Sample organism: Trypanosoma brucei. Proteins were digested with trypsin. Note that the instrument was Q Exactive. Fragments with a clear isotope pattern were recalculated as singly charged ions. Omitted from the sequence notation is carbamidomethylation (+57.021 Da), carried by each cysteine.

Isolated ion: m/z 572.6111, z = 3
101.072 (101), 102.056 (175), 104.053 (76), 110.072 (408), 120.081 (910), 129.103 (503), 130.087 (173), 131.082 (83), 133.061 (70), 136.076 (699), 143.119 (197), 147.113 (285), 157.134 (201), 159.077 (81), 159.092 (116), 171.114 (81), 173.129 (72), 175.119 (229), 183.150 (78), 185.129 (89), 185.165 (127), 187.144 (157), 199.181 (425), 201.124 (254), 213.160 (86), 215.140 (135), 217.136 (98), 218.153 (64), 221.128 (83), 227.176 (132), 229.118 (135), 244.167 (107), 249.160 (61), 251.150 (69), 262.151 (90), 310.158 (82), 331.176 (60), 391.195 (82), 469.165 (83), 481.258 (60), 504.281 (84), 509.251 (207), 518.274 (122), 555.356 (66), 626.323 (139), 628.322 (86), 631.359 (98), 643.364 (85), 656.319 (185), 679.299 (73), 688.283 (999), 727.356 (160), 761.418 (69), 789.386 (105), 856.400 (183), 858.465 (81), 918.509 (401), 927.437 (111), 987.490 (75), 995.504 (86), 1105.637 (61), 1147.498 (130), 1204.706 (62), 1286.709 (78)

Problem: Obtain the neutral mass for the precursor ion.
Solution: 1714.811 Da, the result of (m/z minus 1.00728) times 3.

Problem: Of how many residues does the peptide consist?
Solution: 14 residues.

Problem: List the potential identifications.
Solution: [Gln->pyro-Glu]-QFLHFAEAYNDHLK (almost certain, 99%)

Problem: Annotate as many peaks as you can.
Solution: 120.08: imm. F | 136.08: imm. Y | 129.10: y1-18 | 110.07: imm. H | 147.11: y1 | 509.25: b4 | 656.32: b5 | 856.40: b7 | 102.06: imm. E | 130.09: y1-17 | 727.36: b6 | 626.32: y5 | 927.44: b8 | 789.39: y6 | 101.07: imm. Q | 628.32: a5 | 481.26: a4